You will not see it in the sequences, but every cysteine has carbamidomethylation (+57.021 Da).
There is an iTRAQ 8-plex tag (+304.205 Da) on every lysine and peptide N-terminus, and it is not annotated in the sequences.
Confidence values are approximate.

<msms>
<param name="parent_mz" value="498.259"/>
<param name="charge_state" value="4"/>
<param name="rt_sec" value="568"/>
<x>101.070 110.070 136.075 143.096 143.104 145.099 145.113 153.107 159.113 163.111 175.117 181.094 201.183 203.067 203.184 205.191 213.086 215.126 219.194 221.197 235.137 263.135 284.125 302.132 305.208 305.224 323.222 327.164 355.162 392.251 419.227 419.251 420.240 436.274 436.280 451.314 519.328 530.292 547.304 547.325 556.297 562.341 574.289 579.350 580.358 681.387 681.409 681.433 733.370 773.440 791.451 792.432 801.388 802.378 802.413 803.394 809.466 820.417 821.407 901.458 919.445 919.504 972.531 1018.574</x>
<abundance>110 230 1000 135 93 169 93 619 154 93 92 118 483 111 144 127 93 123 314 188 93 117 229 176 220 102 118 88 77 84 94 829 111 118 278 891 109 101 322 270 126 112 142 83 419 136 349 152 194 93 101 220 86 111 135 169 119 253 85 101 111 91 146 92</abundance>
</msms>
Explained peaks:
- Imm-Q, 101.070
- Imm-Y, 136.075
- DS internal, 203.067
- VY internal, 263.135
- DSV-H2O internal, 284.125
- DSV internal, 302.132
- b_1, 419.251
- y_1, 451.314
- a_2, 519.328
- b_2-NH3, 530.292
- b_2, 547.304
- y_2-H2O, 562.341
- y_2, 580.358
- y_3, 681.409
- b_4, 733.370
- y_4-H2O, 791.451
- y_4-NH3, 792.432
- b_5-H2O, 802.413
- b_5-NH3, 803.394
- y_4, 809.466
- b_5, 820.417
- b_6-H2O, 901.458
- y_5, 972.531
Rank 1: NQADSVVYQTEK, probability 99%
Modified residues: only the fixed ones
Calculated monoisotopic mass: 1989.0628 Da
Share of listed intensity explained: 50%
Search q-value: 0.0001
Precursor neutral mass: 1989.007 Da
Residues the ladder does not order: A3-D4

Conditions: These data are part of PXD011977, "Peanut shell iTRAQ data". The sample derives from Arachis hypogaea. Conditions of this sample: run type: fraction series; material: shell; extract: high-pH reversed-phase peptide fraction; itraq channels: mixed treatment conditions. Cleavage enzyme: trypsin. The spectra were recorded on TripleTOF 5600.